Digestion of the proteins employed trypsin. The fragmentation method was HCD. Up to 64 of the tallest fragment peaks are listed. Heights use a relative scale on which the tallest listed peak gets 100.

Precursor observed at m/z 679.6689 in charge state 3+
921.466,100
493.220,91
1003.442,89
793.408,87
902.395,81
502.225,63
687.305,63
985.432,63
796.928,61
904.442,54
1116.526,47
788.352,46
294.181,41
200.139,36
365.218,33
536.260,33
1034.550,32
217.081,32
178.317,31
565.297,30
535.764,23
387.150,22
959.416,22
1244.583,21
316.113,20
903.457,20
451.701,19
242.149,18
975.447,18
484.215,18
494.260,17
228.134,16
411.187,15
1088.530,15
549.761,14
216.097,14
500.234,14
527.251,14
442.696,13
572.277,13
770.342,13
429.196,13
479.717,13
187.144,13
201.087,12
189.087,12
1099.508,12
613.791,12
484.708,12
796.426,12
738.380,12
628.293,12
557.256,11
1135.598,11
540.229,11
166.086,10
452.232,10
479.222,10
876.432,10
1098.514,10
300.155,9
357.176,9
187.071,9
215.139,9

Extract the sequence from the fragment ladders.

The uncharged mass of the precursor at m/z 679.6689 (3+) is 2035.985 Da.

y series, read from the C-terminus, beginning at water plus a proton (19.018):
y1 166.086: +147.068 = F
y2 294.181: +128.095 = K
y3 365.218: +71.037 = A
y4 494.260: +129.042 = E
y5 565.297: +71.037 = A
y7 793.408: +228.111 = a gap that could be D + L/I, or E + V, or M + P
y8 921.466: +128.058 = Q
y9 1034.550: +113.084 = L/I
y10 1135.598: +101.048 = T
Intact peptide (MH+) less the final y ion: 901.39 = an unread stretch

Beginning at a proton (1.007), read the b ions from the N-terminus:
b ion 572.277: +571.270 = an unread stretch
b ion 687.305: +115.028 = D
b ion 788.352: +101.047 = T
b ion 902.395: +114.043 = N
b ion 1003.442: +101.047 = T
b ion 1116.526: +113.084 = L/I
b ion 1244.583: +128.057 = Q

So far the sequence reads [571.270 Da]DTNTLQ[228.111 Da]AEAKF, with masses in place of the unread parts. Each L may be isoleucine.

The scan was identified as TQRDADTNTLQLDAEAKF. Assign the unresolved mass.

571.270 Da is TQRDA, whose residues add up to 571.271.
228.111 Da is LD, whose residues add up to 228.111.
Total: 2035.981 Da calculated, 2035.985 Da from the precursor.

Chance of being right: 0.99
Peak labels:
166.09 → y1
294.18 → y2
365.22 → y3
494.26 → y4
565.30 → y5
793.41 → y7
921.47 → y8
1034.55 → y9
1135.60 → y10
904.44 → y16++
572.28 → b5
687.31 → b6
788.35 → b7
902.40 → b8
451.70 → b8++
1003.44 → b9
502.23 → b9++
1116.53 → b10
1244.58 → b11
903.46 → y8-H2O
452.23 → y8-H2O++
484.22 → b4-NH3
770.34 → b7-H2O
442.70 → b8-H2O++
985.43 → b9-H2O
493.22 → b9-H2O++
1098.51 → b10-H2O
1099.51 → b10-NH3
549.76 → b10-H2O++
613.79 → b11-H2O++
975.45 → a9
1088.53 → a10
187.07 → int(DA)
187.14 → int(TL-CO)
189.09 → int(DT-CO)
200.14 → int(AK)
201.09 → int(AE)
215.14 → int(TL)
216.10 → int(TN)
217.08 → int(DT)
242.15 → int(LQ)
300.16 → int(LDA)
316.11 → int(DAE)
357.18 → int(QLD)
387.15 → int(DAEA)
429.20 → int(LDAE)